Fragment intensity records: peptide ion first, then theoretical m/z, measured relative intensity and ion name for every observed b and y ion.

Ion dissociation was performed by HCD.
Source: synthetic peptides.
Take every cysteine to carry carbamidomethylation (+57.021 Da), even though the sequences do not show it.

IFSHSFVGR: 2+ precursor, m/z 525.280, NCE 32
175.1190 : 7.0 = y1
232.1404 : 8.0 = y2
261.1598 : 19.0 = b2
331.2088 : 7.0 = y3
348.1918 : 4.0 = b3
351.6877 : 66.0 = y6++
395.2037 : 72.0 = y7++
468.7379 : 65.0 = y8++
478.2773 : 25.0 = y4
485.2507 : 2.0 = b4
565.3093 : 88.0 = y5
572.2827 : 3.0 = b5
702.3682 : 33.0 = y6
719.3511 : 1.0 = b6
789.4002 : 100.0 = y7
936.4686 : 19.0 = y8

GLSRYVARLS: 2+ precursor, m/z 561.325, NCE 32
106.0499 : 8.0 = y1
171.1128 : 16.0 = b2
219.1339 : 14.0 = y2
258.1448 : 4.0 = b3
374.2110 : 1.0 = b7++
375.2350 : 5.0 = y3
414.2459 : 12.0 = b4
432.7561 : 3.0 = y7++
446.2722 : 18.0 = y4
452.2616 : 100.0 = b8++
476.2722 : 6.0 = y8++
508.8036 : 25.0 = b9++
545.3406 : 23.0 = y5
577.3093 : 5.0 = b5
676.3777 : 17.0 = b6
708.4039 : 43.0 = y6
747.4148 : 15.0 = b7

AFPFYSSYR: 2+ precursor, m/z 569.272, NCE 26
219.1128 : 5.0 = b2
425.2143 : 1.0 = y3
460.2191 : 100.0 = y7++
512.2463 : 6.0 = y4
533.7533 : 2.0 = y8++
675.3097 : 22.0 = y5
822.3781 : 11.0 = y6
919.4308 : 29.0 = y7

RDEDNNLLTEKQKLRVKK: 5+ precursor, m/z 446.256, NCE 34
147.1128 : 85.0 = y1
272.1353 : 99.0 = b2
275.2078 : 12.0 = y2
401.1779 : 70.0 = b3
419.9382 : 71.0 = y10+++
450.3111 : 14.0 = y7++
457.6329 : 57.0 = y11+++
495.3276 : 7.0 = y12+++
514.3586 : 48.0 = y8++
516.2049 : 88.0 = b4
530.3773 : 8.0 = y4
578.8799 : 33.0 = y9++
629.4037 : 100.0 = y10++
630.2478 : 53.0 = b5
643.4614 : 18.0 = y5
685.9457 : 24.0 = y11++
744.2907 : 41.0 = b6
771.5563 : 14.0 = y6
899.6149 : 16.0 = y7

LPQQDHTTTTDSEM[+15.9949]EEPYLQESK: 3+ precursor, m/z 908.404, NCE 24
147.1128 : 3.0 = y1
211.1441 : 2.0 = b2
234.1448 : 15.0 = y2
339.2027 : 1.0 = b3
363.1874 : 16.0 = y3
432.7267 : 9.0 = y7++
467.2613 : 2.0 = b4
491.2460 : 18.0 = y4
511.7487 : 2.0 = b9++
562.2725 : 2.0 = b10++
582.2882 : 3.0 = b5
604.3301 : 14.0 = y5
619.7860 : 12.0 = b11++
635.2870 : 11.0 = y10++
663.3021 : 5.0 = b12++
699.8083 : 3.0 = y11++
727.8234 : 19.0 = b13++
743.3243 : 4.0 = y12++
767.3934 : 4.0 = y6
800.8378 : 2.0 = y13++
801.3411 : 24.0 = b14++
820.3948 : 3.0 = b7
851.3616 : 3.0 = y14++
864.4462 : 100.0 = y7
865.8623 : 28.0 = b15++
930.3836 : 56.0 = b16++
978.9100 : 2.0 = b17++
993.4888 : 24.0 = y8
1022.4902 : 4.0 = b9
1060.4417 : 8.0 = b18++
1071.4626 : 1.0 = y18++
1116.9838 : 8.0 = b19++
1122.5314 : 21.0 = y9
1123.5378 : 16.0 = b10
1181.0129 : 6.0 = b20++
1193.0054 : 1.0 = y20++
1238.5648 : 10.0 = b11
1245.5343 : 5.0 = b21++
1257.0347 : 2.0 = y21++
1269.5668 : 11.0 = y10
1305.5610 : 2.0 = y22++
1325.5968 : 4.0 = b12
1398.6094 : 2.0 = y11
1454.6394 : 7.0 = b13
1485.6414 : 4.0 = y12
1600.6683 : 2.0 = y13
1601.6748 : 3.0 = b14
1859.7600 : 2.0 = b16

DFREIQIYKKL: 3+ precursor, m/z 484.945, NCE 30
132.1019 : 15.0 = y1
260.1969 : 69.0 = y2
263.1026 : 5.0 = b2
274.6268 : 14.0 = b4++
276.1812 : 13.0 = y4++
331.1689 : 10.0 = b5++
332.7232 : 15.0 = y5++
388.2918 : 36.0 = y3
395.1981 : 19.0 = b6++
396.7525 : 5.0 = y6++
419.2037 : 12.0 = b3
451.7402 : 3.0 = b7++
453.2946 : 3.0 = y7++
548.2463 : 86.0 = b4
551.3552 : 80.0 = y4
595.8664 : 11.0 = y9++
661.3304 : 100.0 = b5
664.4392 : 53.0 = y5
669.4006 : 3.0 = y10++
789.3890 : 69.0 = b6
792.4978 : 11.0 = y6
902.4730 : 13.0 = b7
1065.5364 : 8.0 = b8
1193.6313 : 5.0 = b9

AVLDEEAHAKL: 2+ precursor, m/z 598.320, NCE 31
132.1019 : 4.0 = y1
171.1128 : 89.0 = b2
260.1969 : 16.0 = y2
284.1969 : 13.0 = b3
331.2340 : 13.0 = y3
399.2238 : 9.0 = b4
456.7247 : 14.0 = y8++
468.2929 : 17.0 = y4
513.2667 : 70.0 = y9++
528.2664 : 2.0 = b5
532.7722 : 4.0 = b10++
539.3300 : 17.0 = y5
562.8010 : 11.0 = y10++
657.3090 : 2.0 = b6
668.3726 : 16.0 = y6
728.3461 : 2.0 = b7
797.4152 : 31.0 = y7
865.4050 : 6.0 = b8
912.4421 : 90.0 = y8
936.4421 : 5.0 = b9
1025.5262 : 100.0 = y9